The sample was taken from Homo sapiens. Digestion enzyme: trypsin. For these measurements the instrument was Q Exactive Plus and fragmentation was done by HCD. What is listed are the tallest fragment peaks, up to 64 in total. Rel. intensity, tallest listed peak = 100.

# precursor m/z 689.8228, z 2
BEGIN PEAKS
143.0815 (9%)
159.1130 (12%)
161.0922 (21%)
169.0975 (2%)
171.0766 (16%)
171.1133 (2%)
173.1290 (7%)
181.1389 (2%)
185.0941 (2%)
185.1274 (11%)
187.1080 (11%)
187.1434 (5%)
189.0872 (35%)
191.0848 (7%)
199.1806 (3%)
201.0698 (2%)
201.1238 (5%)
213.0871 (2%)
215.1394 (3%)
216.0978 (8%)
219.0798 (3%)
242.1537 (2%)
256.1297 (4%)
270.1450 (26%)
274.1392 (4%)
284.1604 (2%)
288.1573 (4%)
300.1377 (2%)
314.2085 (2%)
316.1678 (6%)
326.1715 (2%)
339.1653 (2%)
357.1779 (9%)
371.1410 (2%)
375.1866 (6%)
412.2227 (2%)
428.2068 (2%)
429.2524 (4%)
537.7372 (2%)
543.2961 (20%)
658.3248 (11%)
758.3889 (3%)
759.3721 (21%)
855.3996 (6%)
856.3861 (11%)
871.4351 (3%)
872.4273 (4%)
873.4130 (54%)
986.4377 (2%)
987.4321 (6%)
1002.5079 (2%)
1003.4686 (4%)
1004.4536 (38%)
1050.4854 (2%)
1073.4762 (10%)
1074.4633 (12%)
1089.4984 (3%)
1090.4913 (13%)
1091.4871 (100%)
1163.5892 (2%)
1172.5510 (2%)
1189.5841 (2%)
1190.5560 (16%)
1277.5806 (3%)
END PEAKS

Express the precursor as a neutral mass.
1377.631 Da = 2 × (m/z − 1.00728).

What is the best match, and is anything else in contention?
TSVSMNTDNLMR(+10)
ID confidence: very strong, 99%

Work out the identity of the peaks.
internal SV-CO at 159.1130 | a2+ at 161.0922 | internal SV-H2O at 169.0975 | b2-H2O+ at 171.0766 | y1+ at 185.1274 | internal SV at 187.1080 | b2+ at 189.0872 | internal SM-CO at 191.0848 | internal SM-H2O at 201.0698 | internal NT at 216.0978 | internal SM at 219.0798 | internal SVS-H2O at 256.1297 | b3-H2O+ at 270.1450 | internal SVS at 274.1392 | b3+ at 288.1573 | y2+ at 316.1678 | b4-H2O+ at 357.1779 | b4+ at 375.1866 | y3-NH3+ at 412.2227 | y7-H2O++ at 428.2068 | y3+ at 429.2524 | y9-NH3++ at 537.7372 | y4+ at 543.2961 | y5+ at 658.3248 | y6+ at 759.3721 | y7-H2O+ at 855.3996 | y7-NH3+ at 856.3861 | y7+ at 873.4130 | y8-H2O+ at 986.4377 | y8-NH3+ at 987.4321 | y8+ at 1004.4536 | y9-H2O+ at 1073.4762 | y9-NH3+ at 1074.4633 | y9+ at 1091.4871 | y10-H2O+ at 1172.5510 | y10+ at 1190.5560 | y11+ at 1277.5806

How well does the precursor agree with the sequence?
Calc. m/z 689.8201, error +3.9 ppm.

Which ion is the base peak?
The ion y9+ accounts for m/z 1091.4871: the last 9 residues (SMNTDNLMR), charge 1+.

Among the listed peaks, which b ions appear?
b2, b3 and b4.